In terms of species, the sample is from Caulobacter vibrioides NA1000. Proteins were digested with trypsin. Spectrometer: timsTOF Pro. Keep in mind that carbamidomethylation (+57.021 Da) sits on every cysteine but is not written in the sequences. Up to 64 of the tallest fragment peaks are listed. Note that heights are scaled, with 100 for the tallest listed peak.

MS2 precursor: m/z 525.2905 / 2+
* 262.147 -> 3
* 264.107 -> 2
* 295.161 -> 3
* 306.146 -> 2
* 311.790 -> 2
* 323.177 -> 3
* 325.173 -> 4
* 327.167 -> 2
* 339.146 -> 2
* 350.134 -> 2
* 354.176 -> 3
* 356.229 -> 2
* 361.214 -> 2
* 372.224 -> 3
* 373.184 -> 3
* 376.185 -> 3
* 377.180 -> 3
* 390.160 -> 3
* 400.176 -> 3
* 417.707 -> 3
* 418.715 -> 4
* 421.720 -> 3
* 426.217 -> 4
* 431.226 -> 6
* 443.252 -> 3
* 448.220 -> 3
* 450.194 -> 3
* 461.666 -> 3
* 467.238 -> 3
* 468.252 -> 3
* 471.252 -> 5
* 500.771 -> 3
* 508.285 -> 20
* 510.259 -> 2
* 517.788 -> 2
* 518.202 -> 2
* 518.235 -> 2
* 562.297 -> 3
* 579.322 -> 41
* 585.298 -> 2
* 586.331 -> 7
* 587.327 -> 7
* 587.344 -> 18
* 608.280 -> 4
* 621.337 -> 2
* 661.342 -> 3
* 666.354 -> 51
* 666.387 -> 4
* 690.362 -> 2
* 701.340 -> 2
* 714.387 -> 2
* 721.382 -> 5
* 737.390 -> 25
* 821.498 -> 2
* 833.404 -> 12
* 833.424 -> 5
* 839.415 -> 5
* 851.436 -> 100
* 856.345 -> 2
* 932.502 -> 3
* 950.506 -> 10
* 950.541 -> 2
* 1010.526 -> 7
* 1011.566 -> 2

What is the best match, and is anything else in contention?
{"VVNASAFVSR": "almost certain, 99%"}

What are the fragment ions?
y2: 262.15
int SAF: 306.15
y6-NH3²⁺: 325.17
y3: 361.21
int ASAF: 377.18
y8-NH3²⁺: 417.71
y8²⁺: 426.22
y9-NH3²⁺: 467.24
b5: 471.25
y4: 508.29
y5-NH3: 562.30
y5: 579.32
y6: 666.35
y7: 737.39
y8-H2O: 833.42
y8: 851.44
y9-H2O: 932.50
y9: 950.51